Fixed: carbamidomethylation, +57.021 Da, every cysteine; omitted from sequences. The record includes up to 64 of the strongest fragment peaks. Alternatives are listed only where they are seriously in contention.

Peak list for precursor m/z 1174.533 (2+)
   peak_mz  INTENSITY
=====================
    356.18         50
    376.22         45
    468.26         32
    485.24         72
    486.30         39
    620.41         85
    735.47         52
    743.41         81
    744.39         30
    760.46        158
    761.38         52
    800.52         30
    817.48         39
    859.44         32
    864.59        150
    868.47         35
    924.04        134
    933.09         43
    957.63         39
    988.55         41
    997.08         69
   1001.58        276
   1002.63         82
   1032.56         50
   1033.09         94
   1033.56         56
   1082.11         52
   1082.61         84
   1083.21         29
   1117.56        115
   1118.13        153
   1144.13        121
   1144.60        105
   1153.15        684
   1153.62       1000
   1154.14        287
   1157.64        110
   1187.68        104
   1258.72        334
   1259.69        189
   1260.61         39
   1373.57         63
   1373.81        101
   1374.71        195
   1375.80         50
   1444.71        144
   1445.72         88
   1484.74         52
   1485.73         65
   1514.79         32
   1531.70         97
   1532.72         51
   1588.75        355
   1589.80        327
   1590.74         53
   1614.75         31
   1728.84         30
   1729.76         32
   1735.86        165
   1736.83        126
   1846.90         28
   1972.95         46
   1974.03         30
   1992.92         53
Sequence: (carb)-AAVAEQFGSADAWHEDLMSAAK
Assignment confidence: more likely than not, 75%
Neutral mass: 2347.051 Da
Assigned peaks: y15 1588.75, y11 1258.72, y15 isotope 1589.80, y9 1001.58, y11 isotope 1259.69, y16 1735.86, b7 760.46, y8 864.59, y13 1444.71, y16 isotope 1736.83, y21^2 1117.56, b12-17 1144.60, y10 1187.68, y12 1373.81, y14 1531.70, y13 isotope 1445.72, y6 620.41, y9 isotope 1002.63, b7-17 743.41, b5 485.24, y18^2 997.08, y18 1992.92, b7 isotope 761.38, y7 735.47, b14 1484.74, y20^2 1082.11, y14 isotope 1532.72, b4 356.18, y19^2 1032.56, b18 1972.95, y4 376.22, b8 817.48, b10-18 957.63, y16^2 868.47, y16-18^2 859.44, b5-17 468.26, y14-17 1514.79, b16 isotope 1729.76, b7-17 isotope 744.39, b18 isotope 1974.03, b16 1728.84, b8-17 800.52, y17-17 1846.90

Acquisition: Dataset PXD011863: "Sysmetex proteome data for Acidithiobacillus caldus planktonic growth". The sample was taken from Acidithiobacillus caldus. Conditions of this sample: material: planktonic cells. The digesting enzyme was trypsin. The instrument was LTQ Orbitrap Elite. MS2 resolution: low (0.5 m/z tolerance).